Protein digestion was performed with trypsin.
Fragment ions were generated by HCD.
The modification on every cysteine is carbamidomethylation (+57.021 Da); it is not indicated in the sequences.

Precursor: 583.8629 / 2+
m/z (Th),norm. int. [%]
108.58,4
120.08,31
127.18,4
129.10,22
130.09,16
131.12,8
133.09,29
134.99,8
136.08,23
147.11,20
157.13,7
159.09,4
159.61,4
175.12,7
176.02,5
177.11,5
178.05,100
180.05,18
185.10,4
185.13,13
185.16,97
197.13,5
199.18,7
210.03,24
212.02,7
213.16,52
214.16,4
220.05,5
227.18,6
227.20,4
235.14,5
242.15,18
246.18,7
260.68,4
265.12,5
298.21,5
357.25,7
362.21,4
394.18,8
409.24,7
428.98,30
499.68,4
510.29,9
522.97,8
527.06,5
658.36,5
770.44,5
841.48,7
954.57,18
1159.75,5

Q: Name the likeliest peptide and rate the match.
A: VILALFTYVK
Assignment confidence: 99%

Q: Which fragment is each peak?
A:
y1 147.11
y2 246.18
y3 409.24
y4 510.29
y6 770.44
y7 841.48
y8 954.57
b2 213.16
y1-H2O 129.10
y1-NH3 130.09
a2 185.16
int(LA-CO) 157.13
int(LA) 185.13
int(IL-CO) 199.18
int(IL) 227.18
int(TY) 265.12
int(ILA) 298.21
imm(F) 120.08
imm(Y) 136.08